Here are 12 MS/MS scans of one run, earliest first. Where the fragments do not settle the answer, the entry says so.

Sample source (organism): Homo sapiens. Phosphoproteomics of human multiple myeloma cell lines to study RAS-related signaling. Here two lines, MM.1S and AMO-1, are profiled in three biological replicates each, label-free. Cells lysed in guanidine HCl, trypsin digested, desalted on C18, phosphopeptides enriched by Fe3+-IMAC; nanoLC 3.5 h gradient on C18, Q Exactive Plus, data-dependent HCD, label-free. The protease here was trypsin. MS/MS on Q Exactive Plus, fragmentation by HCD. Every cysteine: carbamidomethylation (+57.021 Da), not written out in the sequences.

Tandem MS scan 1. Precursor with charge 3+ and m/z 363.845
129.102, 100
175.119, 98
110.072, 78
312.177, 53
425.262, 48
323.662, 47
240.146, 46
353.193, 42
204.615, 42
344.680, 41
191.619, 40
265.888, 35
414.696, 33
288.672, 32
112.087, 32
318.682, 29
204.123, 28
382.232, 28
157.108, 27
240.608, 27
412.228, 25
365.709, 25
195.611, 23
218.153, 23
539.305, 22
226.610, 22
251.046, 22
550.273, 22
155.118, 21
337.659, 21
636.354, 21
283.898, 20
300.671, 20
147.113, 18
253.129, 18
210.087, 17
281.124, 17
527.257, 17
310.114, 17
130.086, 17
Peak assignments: 175.12 [y1 +R], 312.18 [y2 +H], 425.26 [y3 +L], 539.31 [y4 +N], 636.35 [y5 +P], 318.68 [y5^2], 157.11 [y1-18], 353.19 [y6-98^2], 110.07 [imm(H)], 112.09 [imm(R-17)]
Peptide call: KASS[+79.9663]PNLHR, fairly confident, 95%

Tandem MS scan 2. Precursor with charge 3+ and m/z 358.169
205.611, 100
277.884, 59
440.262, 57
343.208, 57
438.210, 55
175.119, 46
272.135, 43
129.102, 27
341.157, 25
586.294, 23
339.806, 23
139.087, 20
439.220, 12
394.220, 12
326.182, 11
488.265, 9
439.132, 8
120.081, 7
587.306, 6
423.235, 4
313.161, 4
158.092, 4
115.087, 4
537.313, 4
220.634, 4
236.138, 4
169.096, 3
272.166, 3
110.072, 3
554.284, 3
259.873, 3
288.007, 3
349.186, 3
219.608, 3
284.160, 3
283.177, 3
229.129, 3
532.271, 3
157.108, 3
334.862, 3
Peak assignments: 175.12 [y1 +R], 343.21 [y3 +PA], 440.26 [y4 +P], 220.63 [y4^2], 537.31 [y5 +P], 272.14 [b2 +RD], 439.13 [b3 +S[+79.9663]], 157.11 [y1-18], 158.09 [y1-17], 229.13 [y2-17], 326.18 [y3-17], 423.24 [y4-17], 341.16 [b3-98], 438.21 [b4-98], 219.61 [b4-98^2], 169.10 [int(PA)]
Peptide call: RDS[+79.9663]PPPPAR, confident, 99%

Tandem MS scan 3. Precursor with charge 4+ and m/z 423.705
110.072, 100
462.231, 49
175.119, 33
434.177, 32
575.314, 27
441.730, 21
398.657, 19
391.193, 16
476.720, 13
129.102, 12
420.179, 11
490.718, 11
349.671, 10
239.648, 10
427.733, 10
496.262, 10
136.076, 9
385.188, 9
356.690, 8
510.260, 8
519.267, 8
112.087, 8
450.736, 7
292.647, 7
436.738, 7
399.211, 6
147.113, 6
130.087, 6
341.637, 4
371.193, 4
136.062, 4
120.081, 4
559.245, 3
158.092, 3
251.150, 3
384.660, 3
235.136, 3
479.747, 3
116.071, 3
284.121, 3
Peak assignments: 175.12 [y1 +R], 391.19 [y3 +SE], 462.23 [y4 +A], 575.31 [y5 +L], 356.69 [y6^2 +H], 284.12 [b4^2], 341.64 [b5^2 +D], 398.66 [b6^2 +N], 434.18 [b7^2 +A], 490.72 [b8^2 +L], 559.25 [b9^2 +H], 158.09 [y1-17], 235.14 [b4-98^2], 292.65 [b5-98^2], 349.67 [b6-98^2], 385.19 [b7-98^2], 441.73 [b8-98^2], 510.26 [b9-98^2], 399.21 [p-98^4], 251.15 [int(LH)], 110.07 [imm(H)], 112.09 [imm(R-17)]
Peptide call: RSRS[+79.9663]DNALHLASER, tentative, 55%; RS[+79.9663]RSDNALHLASER, tentative, 45%
The peaks do not settle the modification site.

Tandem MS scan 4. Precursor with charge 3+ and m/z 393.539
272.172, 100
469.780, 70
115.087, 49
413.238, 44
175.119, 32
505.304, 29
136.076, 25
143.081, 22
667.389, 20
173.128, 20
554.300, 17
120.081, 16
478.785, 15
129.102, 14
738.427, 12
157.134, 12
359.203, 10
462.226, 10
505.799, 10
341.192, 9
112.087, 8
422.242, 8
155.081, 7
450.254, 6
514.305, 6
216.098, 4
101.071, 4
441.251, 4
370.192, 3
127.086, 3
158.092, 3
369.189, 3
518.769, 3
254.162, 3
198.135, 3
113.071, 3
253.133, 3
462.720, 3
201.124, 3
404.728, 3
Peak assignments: 175.12 [y1 +R], 272.17 [y2 +P], 462.23 [y7^2], 518.77 [y8^2 +I], 143.08 [b2 +AA], 158.09 [y1-17], 254.16 [y2-18], 341.19 [y3-98], 413.24 [y7-98^2], 469.78 [y8-98^2], 505.30 [y9-98^2], 115.09 [a2], 173.13 [int(IS-28)], 201.12 [int(IS)], 216.10 [int(SQ)], 101.07 [imm(Q)], 112.09 [imm(R-17)]
Peptide call: AAISQLRS[+79.9663]PR, leaning, 65%; AAIS[+79.9663]QLRSPR, doubtful, 30%
The peaks do not settle the modification site.

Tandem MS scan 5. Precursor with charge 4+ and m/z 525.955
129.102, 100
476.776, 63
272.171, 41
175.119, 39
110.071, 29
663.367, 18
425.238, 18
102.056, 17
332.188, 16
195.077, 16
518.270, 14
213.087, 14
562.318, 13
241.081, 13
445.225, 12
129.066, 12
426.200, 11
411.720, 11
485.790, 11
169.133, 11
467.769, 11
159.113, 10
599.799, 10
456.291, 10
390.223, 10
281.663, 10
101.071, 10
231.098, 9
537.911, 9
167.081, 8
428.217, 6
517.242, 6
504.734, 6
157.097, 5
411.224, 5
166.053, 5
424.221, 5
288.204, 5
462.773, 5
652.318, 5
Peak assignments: 175.12 [y1 +R], 288.20 [y2 +I], 562.32 [y4 +HH], 281.66 [y4^2], 663.37 [y5 +T], 332.19 [y5^2], 425.24 [y7^2 +SV], 518.27 [y9^2 +GE], 241.08 [b2-18], 102.06 [a1], 231.10 [a2], 101.07 [imm(Q)], 110.07 [imm(H)]
Peptide call: EEQT[+79.9663]DTS[+79.9663]DGESVTHHIR, doubtful, 35%; EEQTDT[+79.9663]S[+79.9663]DGESVTHHIR, doubtful, 25%; EEQT[+79.9663]DT[+79.9663]SDGESVTHHIR, doubtful, 25%
The peaks do not settle the modification site.

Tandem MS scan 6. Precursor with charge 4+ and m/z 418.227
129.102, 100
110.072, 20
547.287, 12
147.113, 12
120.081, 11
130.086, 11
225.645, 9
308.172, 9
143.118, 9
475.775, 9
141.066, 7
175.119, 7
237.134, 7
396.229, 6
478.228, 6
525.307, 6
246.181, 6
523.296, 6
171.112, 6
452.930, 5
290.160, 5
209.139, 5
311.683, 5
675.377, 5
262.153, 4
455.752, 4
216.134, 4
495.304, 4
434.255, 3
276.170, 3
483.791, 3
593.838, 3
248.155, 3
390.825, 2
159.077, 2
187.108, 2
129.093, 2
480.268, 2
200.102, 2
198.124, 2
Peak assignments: 147.11 [y1 +K], 216.13 [b2 +SK], 523.30 [b5 +GIH], 262.15 [b5^2], 311.68 [b6^2 +V], 129.10 [y1-18], 130.09 [y1-17], 547.29 [y5-98], 675.38 [y6-98], 475.78 [y8-98^2], 525.31 [y9-98^2], 593.84 [y10-98^2], 198.12 [b2-18], 495.30 [a5], 308.17 [int(GIH)], 110.07 [imm(H)], 120.08 [imm(F)]
Peptide call: SKGIHVFKKPS[+79.9663]FSK, tentative, 55%; SKGIHVFKKPSFS[+79.9663]K, tentative, 45%
The peaks do not settle the modification site.

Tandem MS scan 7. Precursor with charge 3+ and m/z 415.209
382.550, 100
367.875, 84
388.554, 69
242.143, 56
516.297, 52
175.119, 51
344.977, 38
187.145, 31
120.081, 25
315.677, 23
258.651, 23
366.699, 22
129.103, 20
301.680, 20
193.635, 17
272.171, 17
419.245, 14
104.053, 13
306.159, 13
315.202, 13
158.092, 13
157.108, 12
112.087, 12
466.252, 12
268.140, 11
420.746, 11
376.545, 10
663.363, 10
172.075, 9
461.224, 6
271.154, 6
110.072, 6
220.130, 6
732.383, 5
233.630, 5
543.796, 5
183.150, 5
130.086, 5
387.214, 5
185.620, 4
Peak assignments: 175.12 [y1 +R], 306.16 [y2 +M], 419.25 [y3 +L], 516.30 [y4 +P], 258.65 [y4^2], 663.36 [y5 +F], 157.11 [b2^2 +RR], 158.09 [y1-17], 732.38 [y6-98], 366.70 [y6-98^2], 242.14 [b4-98^2], 315.68 [b5-98^2], 420.75 [b7-98^2], 461.22 [b7-17^2], 382.55 [p-98^3], 104.05 [imm(M)], 112.09 [imm(R-17)], 120.08 [imm(F)]
Peptide call: RRTS[+79.9663]FPLMR, leaning, 80%; RRT[+79.9663]SFPLMR, doubtful, 15%
The peaks do not settle the modification site.

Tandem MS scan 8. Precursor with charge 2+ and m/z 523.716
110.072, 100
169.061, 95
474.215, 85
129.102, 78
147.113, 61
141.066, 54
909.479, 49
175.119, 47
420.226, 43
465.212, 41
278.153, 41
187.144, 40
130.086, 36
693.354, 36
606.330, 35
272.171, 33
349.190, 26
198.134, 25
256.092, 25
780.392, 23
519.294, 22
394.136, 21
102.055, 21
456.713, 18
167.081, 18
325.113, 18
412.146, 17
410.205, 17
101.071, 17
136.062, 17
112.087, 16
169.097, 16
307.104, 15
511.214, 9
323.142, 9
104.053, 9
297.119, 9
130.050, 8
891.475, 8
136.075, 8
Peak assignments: 147.11 [y1 +K], 278.15 [y2 +M], 349.19 [y3 +A], 420.23 [y4 +A], 519.29 [y5 +V], 606.33 [y6 +S], 693.35 [y7 +S], 780.39 [y8 +S], 129.10 [y1-18], 130.09 [y1-17], 410.21 [y9-18^2], 169.06 [b2-98], 256.09 [b3-98], 104.05 [imm(M)]
Peptide call: [+42.0106]-S[+79.9663]GSSSVAAMK, fairly confident, 85%; [+42.0106]-SGS[+79.9663]SSVAAMK, doubtful, 10%
The peaks do not settle the modification site.

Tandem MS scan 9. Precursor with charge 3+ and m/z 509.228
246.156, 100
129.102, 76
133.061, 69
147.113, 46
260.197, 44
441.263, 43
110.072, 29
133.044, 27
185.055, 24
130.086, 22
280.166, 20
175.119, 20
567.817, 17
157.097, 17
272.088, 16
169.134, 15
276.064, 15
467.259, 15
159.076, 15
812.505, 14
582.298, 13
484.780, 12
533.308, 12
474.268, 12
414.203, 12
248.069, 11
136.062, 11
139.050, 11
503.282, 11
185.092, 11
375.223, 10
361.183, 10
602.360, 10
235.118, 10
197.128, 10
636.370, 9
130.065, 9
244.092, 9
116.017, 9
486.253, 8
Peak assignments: 175.12 [y1 +R], 246.16 [y2 +A], 361.18 [y3 +D], 474.27 [y4 +L], 602.36 [y5 +K], 812.51 [y7 +PL], 582.30 [y10^2 +PSS[+79.9663]], 276.06 [b2 +DC], 441.26 [y8-98^2], 484.78 [y9-98^2], 533.31 [y10-98^2], 248.07 [a2], 133.04 [imm(C(cam))]
Peptide call: DCSPSS[+79.9663]PLKLDAR, fairly confident, 95%

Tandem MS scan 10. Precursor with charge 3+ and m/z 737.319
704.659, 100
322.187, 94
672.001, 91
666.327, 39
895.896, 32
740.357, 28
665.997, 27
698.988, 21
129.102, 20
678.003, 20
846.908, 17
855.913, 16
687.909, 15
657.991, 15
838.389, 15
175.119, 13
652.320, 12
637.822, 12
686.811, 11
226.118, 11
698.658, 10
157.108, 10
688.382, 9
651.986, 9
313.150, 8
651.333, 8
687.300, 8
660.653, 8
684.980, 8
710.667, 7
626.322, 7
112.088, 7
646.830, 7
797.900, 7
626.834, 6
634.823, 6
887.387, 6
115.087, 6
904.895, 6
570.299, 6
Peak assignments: 175.12 [y1 +R], 322.19 [y2 +F], 740.36 [b6], 887.39 [b13^2], 157.11 [y1-18], 686.81 [y10-98^2], 634.82 [b10-98^2], 838.39 [b13-98^2], 895.90 [b14-98^2], 704.66 [p-98^3], 112.09 [imm(R-17)]
Peptide call: RPLEEDFRRS[+79.9663]PT[+79.9663]EDFR, fairly confident, 90%

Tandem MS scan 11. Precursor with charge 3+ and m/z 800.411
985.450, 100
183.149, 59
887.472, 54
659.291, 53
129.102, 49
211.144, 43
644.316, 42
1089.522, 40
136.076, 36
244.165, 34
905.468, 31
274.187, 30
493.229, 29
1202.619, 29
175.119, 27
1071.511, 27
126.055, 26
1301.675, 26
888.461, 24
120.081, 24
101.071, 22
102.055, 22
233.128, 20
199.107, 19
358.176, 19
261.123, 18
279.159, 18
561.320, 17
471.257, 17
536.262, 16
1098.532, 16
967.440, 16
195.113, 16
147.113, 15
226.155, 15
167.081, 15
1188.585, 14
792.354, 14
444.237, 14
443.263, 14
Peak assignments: 147.11 [y1 +K], 244.17 [y2 +P], 659.29 [y5 +PHT[+79.9663]], 985.45 [y8 +PTQ], 493.23 [y8^2], 1098.53 [y9 +L], 211.14 [b2 +LP], 471.26 [b4 +PY], 1089.52 [b10], 1202.62 [b11 +L], 1301.68 [b12 +V], 129.10 [y1-18], 226.16 [y2-18], 887.47 [y8-98], 967.44 [y8-18], 444.24 [y8-98^2], 1071.51 [b10-18], 183.15 [a2], 443.26 [a4], 195.11 [int(PP)], 199.11 [int(PT)], 233.13 [int(PY-28)], 261.12 [int(PY)], 358.18 [int(PPY)], 101.07 [imm(Q)], 136.08 [imm(Y)]
Peptide call: LPPYPYSSPSLVLPTQPHT[+79.9663]PK, fairly confident, 90%

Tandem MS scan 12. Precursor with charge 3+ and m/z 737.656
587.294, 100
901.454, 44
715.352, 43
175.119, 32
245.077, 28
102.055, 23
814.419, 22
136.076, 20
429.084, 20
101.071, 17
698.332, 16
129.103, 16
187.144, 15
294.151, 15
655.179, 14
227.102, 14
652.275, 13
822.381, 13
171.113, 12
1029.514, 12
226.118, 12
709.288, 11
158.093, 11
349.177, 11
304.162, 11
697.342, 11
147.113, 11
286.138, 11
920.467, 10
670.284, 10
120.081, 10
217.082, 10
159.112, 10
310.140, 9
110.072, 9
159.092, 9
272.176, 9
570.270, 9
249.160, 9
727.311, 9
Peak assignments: 175.12 [y1 +R], 304.16 [y2 +E], 587.29 [y4 +PW], 294.15 [y4^2], 715.35 [y5 +Q], 814.42 [y6 +V], 901.45 [y7 +S], 1029.51 [y8 +Q], 429.08 [b3 +CS[+79.9663]T], 655.18 [b5 +PE], 158.09 [y1-17], 570.27 [y4-17], 697.34 [y5-18], 698.33 [y5-17], 349.18 [y5-18^2], 670.28 [b6-98], 727.31 [b7-98], 171.11 [int(LG)], 217.08 [int(DE-28)], 226.12 [int(QP)], 227.10 [int(PE)], 245.08 [int(DE)], 286.14 [int(GLD)], 101.07 [imm(Q)], 102.06 [imm(E)], 159.09 [imm(W)]
Peptide call: CS[+79.9663]TPELGLDEQSVQPWER, tentative, 50%; CST[+79.9663]PELGLDEQSVQPWER, tentative, 50%
The peaks do not settle the modification site.